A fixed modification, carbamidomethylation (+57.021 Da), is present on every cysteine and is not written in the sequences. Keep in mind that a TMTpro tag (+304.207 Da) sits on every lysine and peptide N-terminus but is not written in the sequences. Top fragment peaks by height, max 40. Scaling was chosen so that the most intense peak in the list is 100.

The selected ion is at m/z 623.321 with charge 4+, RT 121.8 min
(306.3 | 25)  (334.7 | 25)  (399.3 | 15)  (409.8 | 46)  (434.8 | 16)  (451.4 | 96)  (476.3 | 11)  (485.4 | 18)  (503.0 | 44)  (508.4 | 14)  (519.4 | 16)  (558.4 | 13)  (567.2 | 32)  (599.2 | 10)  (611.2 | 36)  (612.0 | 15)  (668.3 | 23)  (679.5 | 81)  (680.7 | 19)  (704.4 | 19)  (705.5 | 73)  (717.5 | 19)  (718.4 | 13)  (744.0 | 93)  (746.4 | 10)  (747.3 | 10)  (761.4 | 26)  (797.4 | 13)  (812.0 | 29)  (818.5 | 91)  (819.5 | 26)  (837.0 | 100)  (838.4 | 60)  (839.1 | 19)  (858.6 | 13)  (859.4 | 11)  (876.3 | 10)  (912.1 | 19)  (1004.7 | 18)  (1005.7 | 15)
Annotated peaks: y1 = 451.4, y2 = 611.2, y2^2 = 306.3, y3 = 668.3, y3^2 = 334.7, y4 = 797.4, y4^2 = 399.3, y5^2 = 434.8, y6^2 = 485.4, y9^2 = 679.5, y10^2 = 744.0, y11^2 = 837.0, b2 = 519.4, b3 = 705.5, b4 = 818.5, b5 = 1004.7, b5^2 = 503.0, b9^2 = 761.4, b10^2 = 812.0, b12^2 = 912.1, b11-H2O^2 = 838.4, b4 isotope = 819.5
Best hit: TLWLWECDITAEGCK
Confidence: 0.99
Explained intensity: 76%
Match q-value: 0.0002
Source protein: Ribonuclease inhibitor (Rnh1, Q91VI7)
Protein positions: 255-269
Protein's organism: Mus musculus
Observed mass: 2489.255 Da
Order taken from the database: T1-L2, C7-I9

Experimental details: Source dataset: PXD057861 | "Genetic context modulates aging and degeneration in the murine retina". The sample under study is from Mus musculus. Half retinas extracted in methanol:acetonitrile:water, protein pellets resolubilized, reduced, alkylated, trypsin digested, C18 cleaned, TMTpro 16-plex labelled with pooled carrier; nanoLC 180 min on Orbitrap Eclipse with FAIMS, SPS MS3 real-time search, positive mode. The sample: material: retina; mixed conditions: nine mouse strains at 4, 12 and 18 months, both sexes, plus pooled carrier channel. Cleavage enzyme: trypsin. Which instrument and fragmentation? Orbitrap Eclipse and CID. Fragment tolerance: 0.5 m/z.